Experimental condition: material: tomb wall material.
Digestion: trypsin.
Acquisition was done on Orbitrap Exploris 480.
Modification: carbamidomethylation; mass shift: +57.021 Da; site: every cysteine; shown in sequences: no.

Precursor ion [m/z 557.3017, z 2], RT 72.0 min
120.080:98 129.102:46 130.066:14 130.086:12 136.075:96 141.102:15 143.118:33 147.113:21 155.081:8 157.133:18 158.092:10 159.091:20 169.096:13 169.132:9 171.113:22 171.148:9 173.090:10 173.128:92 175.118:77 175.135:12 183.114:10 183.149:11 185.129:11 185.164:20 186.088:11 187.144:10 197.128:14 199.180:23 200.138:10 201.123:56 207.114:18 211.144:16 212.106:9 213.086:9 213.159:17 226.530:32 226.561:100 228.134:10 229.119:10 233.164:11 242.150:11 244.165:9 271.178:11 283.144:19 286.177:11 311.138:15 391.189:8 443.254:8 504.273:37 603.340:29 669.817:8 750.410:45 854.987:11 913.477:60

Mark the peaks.
120.08: immonium F; 136.08: immonium Y; 158.09: y1-17; 173.13: a2; 175.12: y1; 183.11: b2-18; 185.16: int. VL-28; 201.12: b2; 213.16: int. VL; 283.14: int. YF-28; 311.14: int. YF; 391.19: y3; 504.27: y4; 603.34: y5; 750.41: y6; 913.48: y7

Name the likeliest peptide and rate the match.
SIYFVLTDR, probability 0.99

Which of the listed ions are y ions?
y1, y3, y4, y5, y6 and y7.

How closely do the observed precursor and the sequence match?
Calculated m/z: 557.3006; error: +2.0 ppm.

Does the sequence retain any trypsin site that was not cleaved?
No.